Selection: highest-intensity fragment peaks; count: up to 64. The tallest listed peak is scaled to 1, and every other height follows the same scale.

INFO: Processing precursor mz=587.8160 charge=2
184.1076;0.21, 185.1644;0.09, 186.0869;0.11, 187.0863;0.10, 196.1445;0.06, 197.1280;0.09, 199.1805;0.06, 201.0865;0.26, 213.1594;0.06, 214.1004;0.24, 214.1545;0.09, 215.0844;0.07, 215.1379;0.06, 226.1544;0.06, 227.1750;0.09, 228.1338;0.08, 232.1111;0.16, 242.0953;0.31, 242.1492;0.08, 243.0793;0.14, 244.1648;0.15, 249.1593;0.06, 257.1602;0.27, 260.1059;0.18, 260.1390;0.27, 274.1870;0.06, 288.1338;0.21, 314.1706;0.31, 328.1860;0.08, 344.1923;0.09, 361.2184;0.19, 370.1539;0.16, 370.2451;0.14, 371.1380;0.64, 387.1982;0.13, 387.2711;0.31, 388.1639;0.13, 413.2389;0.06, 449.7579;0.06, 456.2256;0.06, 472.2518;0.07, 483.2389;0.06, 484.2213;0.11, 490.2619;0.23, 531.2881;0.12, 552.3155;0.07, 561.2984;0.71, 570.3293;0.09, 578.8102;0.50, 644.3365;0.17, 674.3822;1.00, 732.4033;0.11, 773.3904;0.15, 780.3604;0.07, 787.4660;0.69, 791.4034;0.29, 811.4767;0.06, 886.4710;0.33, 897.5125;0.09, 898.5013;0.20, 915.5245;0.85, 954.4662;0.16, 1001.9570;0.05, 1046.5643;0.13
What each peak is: 274.19 y2 +VR, 361.22 y3 +S, 490.26 y4 +E, 561.30 y5 +A, 674.38 y6 +L, 787.47 y7 +I, 915.52 y8 +Q, 1046.56 y9 +M, 260.11 b2 +QM, 388.16 b3 +Q, 257.16 y2-NH3, 344.19 y3-NH3, 472.25 y4-H2O, 897.51 y8-H2O, 898.50 y8-NH3, 242.10 b2-H2O, 243.08 b2-NH3, 370.15 b3-H2O, 371.14 b3-NH3, 483.24 b4-H2O, 484.22 b4-NH3, 232.11 a2, 578.81 precursor-H2O²⁺, 199.18 internal IL-CO, 201.09 internal AE, 214.15 internal QI-CO, 227.18 internal IL, 242.15 internal QI, 314.17 internal LAE
Proposed peptides:
1. QMQILAESVR - very high
Mods: none; Calculated mass: 1173.6176 Da; Taxon: Chlorobaculum tepidum

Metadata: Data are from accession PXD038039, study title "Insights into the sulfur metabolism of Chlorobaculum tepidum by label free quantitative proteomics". Sample origin: Chlorobaculum tepidum TLS. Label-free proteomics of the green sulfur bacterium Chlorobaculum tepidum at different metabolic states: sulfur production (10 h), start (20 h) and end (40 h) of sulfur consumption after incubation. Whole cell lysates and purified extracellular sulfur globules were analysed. Sample details: material: whole cell lysate; time: 40 hours post incubation. The peptides come from proteins digested with trypsin. Frag. method: HCD.